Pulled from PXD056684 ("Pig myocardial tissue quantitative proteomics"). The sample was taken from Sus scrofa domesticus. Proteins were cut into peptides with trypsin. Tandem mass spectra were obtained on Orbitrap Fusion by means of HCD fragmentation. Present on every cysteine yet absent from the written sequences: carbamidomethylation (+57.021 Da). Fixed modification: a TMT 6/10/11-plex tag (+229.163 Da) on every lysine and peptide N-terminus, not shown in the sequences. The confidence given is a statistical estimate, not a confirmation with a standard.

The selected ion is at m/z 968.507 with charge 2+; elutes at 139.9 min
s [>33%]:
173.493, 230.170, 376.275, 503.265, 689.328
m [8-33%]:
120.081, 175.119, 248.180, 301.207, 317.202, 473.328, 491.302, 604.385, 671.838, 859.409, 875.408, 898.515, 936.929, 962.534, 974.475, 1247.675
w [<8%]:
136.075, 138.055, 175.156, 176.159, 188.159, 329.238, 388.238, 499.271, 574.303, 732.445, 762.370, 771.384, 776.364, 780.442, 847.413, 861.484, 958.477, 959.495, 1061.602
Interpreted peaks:
- y_1, 376.28
- y_2, 491.30
- y_3, 604.39
- y_4, 732.45
- y_5, 861.48
- y_6, 962.53
- y_7, 1061.60
- y_8, 1247.68
- b_1, 317.20
- b_2, 388.24
- b_3, 503.27
- b_4, 574.30
- b_5, 689.33
- b_6, 875.41
- b_7, 974.48
- a_6, 847.41
- precursor-H2O^2+, 959.50
- tag ion, 230.17
Sequence: SADADWVTEQLDK, probability 99%
Modified residues: only the fixed ones
Elemental formula: C79[13C]8H136N18[15N]2O29
Share of listed intensity explained: 64%
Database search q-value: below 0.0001
Order not fixed by the main ion series: none